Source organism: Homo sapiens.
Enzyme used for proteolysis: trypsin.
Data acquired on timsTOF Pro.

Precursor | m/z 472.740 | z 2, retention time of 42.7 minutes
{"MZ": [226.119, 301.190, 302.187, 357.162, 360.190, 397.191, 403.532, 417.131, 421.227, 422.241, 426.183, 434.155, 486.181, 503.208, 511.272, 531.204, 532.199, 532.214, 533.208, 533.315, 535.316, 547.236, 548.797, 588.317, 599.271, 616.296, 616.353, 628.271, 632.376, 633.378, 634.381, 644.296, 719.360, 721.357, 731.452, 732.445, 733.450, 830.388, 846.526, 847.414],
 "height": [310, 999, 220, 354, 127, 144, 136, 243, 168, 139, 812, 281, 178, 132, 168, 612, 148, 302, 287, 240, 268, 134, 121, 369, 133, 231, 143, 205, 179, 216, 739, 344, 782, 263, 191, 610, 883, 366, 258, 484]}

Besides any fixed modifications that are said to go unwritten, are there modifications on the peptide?
Yes (propionamide on C4).

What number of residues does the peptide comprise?
A total of 8 residues.

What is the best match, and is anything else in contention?
PQMC[Propionamide]IPGK (confidence 98%)

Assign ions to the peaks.
301.190 (y3) | 719.360 (y6) | 531.204 (b4) | 847.414 (y7) | 588.317 (y5) | 830.388 (y7-NH3) | 357.162 (b3) | 644.296 (b5) | 226.119 (b2) | 434.155 (int QMC[Propionamide]) | 616.296 (a5) | 547.236 (int QMC[Propionamide]I) | 503.208 (a4) | 360.190 (y6^2)

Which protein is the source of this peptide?
Glycogen debranching enzyme (AGL, P35573), residues 764 to 771.

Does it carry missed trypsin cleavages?
No, none.

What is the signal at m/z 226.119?
The peak at m/z 226.119 is b2: the first 2 residues (PQ), charge 1+.